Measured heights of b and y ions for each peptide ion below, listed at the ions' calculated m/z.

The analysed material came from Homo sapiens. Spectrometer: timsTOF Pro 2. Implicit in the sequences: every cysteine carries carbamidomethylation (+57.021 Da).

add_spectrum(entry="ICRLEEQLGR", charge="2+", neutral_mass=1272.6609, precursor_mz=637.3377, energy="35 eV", peaks=[(345.224, 100, "y3"), (929.451, 64, "b7"), (672.350, 57, "b5"), (430.223, 47, "b3"), (274.122, 39, "b2"), (801.392, 36, "b6"), (473.283, 35, "y4"), (543.307, 26, "b4"), (731.368, 24, "y6"), (602.326, 21, "y5"), (844.452, 11, "y7")])

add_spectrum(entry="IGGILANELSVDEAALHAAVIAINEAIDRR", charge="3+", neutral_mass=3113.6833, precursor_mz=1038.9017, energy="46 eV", peaks=[(774.934, 100, "y14(2+)"), (341.218, 96, "b4"), (1117.598, 83, "y21(2+)"), (902.513, 80, "y17(2+)"), (1074.082, 65, "y20(2+)"), (639.382, 64, "b7"), (1067.609, 54, "b11"), (706.404, 42, "y13(2+)"), (881.509, 36, "b9"), (454.302, 32, "b5"), (1387.743, 32, "y26(2+)"), (1331.201, 29, "y25(2+)"), (1024.548, 17, "y19(2+)"), (1238.661, 16, "y23(2+)"), (1174.140, 14, "y22(2+)"), (1295.683, 14, "y24(2+)")])

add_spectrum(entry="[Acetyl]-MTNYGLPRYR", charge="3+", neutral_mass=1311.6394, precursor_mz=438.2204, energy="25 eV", peaks=[(247.645, 100, "y3(2+)"), (338.182, 52, "y2"), (819.371, 34, "b7"), (924.505, 32, "y7"), (462.756, 7, "y7(2+)"), (569.771, 7, "b9(2+)")])

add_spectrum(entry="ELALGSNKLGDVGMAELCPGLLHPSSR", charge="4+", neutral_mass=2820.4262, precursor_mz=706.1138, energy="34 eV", peaks=[(784.390, 100, "y14(2+)"), (482.272, 98, "y9(2+)"), (562.287, 90, "y10(2+)"), (718.869, 85, "y13(2+)"), (599.327, 77, "b12(2+)"), (685.352, 68, "b7"), (583.295, 68, "y5"), (446.236, 63, "y4"), (696.379, 62, "y6"), (618.830, 60, "y11(2+)"), (549.793, 55, "b11(2+)"), (433.746, 51, "y8(2+)"), (314.171, 47, "b3"), (866.484, 41, "y8"), (963.537, 41, "y9"), (1365.694, 39, "y12"), (812.900, 37, "y15(2+)"), (1098.579, 37, "b11"), (1385.709, 21, "b14"), (427.255, 18, "b4"), (683.351, 18, "y12(2+)"), (926.531, 12, "b9"), (983.552, 12, "b10"), (1063.535, 11, "b21(2+)"), (929.956, 10, "b18(2+)"), (1123.568, 10, "y10")])

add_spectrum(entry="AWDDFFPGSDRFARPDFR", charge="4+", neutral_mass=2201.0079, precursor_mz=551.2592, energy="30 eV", peaks=[(532.791, 100, "y8(2+)"), (381.206, 94, "y6(2+)"), (322.187, 41, "y2"), (590.305, 40, "y9(2+)"), (710.858, 26, "y12(2+)"), (534.267, 18, "y4")])

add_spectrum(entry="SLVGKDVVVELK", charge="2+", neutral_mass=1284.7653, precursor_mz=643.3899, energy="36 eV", peaks=[(488.308, 100, "y4"), (686.445, 95, "y6"), (798.472, 85, "b8"), (986.588, 77, "y9"), (201.123, 68, "b2"), (801.472, 66, "y7"), (699.404, 54, "b7"), (389.239, 53, "y3"), (1085.656, 49, "y10"), (357.213, 43, "b4"), (587.376, 34, "y5"), (897.540, 34, "b9"), (260.197, 32, "y2"), (600.335, 27, "b6"), (929.567, 15, "y8"), (1026.583, 14, "b10"), (1198.741, 14, "y11")])

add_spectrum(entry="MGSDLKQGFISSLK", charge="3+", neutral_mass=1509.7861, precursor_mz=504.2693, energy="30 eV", peaks=[(547.345, 100, "y5"), (504.298, 79, "y9(2+)"), (434.261, 71, "y4"), (560.840, 67, "y10(2+)"), (879.493, 21, "y8"), (751.435, 10, "y7")])

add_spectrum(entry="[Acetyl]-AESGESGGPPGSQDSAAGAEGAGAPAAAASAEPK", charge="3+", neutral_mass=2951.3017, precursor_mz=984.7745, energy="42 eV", peaks=[(456.743, 100, "y10(2+)"), (1118.527, 59, "y26(2+)"), (584.801, 52, "y14(2+)"), (673.352, 45, "y7"), (387.151, 43, "b4"), (814.321, 37, "b9"), (531.277, 36, "y5"), (815.426, 36, "y9"), (912.479, 35, "y10"), (1147.038, 35, "y27(2+)"), (492.261, 34, "y11(2+)"), (717.269, 27, "b8"), (1175.549, 26, "y28(2+)"), (243.098, 24, "b2"), (1219.065, 24, "y29(2+)"), (1070.001, 20, "y25(2+)"), (603.226, 17, "b6"), (660.247, 16, "b7"), (983.516, 16, "y11"), (1297.638, 16, "y15"), (1312.097, 9, "y31(2+)"), (516.194, 8, "b5"), (911.374, 8, "b10"), (1040.537, 8, "y12"), (1168.596, 8, "y14"), (602.314, 7, "y6"), (744.389, 7, "y8"), (1385.545, 7, "b15")])